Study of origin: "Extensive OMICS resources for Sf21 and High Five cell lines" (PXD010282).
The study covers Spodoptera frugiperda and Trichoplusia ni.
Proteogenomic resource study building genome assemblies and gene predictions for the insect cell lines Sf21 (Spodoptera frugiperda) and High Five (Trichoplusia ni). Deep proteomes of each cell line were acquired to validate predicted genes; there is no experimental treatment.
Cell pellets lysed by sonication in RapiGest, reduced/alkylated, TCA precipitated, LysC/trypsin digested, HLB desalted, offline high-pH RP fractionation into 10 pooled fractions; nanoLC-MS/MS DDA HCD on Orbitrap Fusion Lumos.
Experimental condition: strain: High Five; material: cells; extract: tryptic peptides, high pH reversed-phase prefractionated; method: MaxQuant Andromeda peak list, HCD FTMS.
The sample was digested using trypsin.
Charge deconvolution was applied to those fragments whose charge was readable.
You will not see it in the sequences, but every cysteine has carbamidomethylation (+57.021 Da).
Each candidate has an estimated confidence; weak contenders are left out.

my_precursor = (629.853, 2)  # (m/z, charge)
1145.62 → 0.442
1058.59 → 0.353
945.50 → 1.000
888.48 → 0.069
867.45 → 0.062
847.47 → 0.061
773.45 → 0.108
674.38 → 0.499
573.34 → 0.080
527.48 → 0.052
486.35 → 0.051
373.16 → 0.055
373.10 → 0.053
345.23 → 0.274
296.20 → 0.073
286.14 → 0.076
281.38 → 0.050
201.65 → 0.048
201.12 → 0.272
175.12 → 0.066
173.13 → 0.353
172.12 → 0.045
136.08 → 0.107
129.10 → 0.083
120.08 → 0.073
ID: ISLGN[Deamidated]VTLDGLR
Confidence: secure, 99%
Modifications: deamidation on N5 | Molecular formula: C54H95N15O19 | Monoisotopic mass: 1257.6929 Da | Matched intensity: 83% | Taxon: Trichoplusia ni | Order taken from the database: L8-D9, G10-L11
Labelled peaks: 173.13 [a2], 175.12 [y1], 201.12 [b2], 286.14 [int(LGN[Deamidated])], 296.20 [b3-18], 345.23 [y3], 573.34 [y5], 674.38 [y6], 773.45 [y7], 888.48 [y8], 945.50 [y9], 1058.59 [y10], 1145.62 [y11]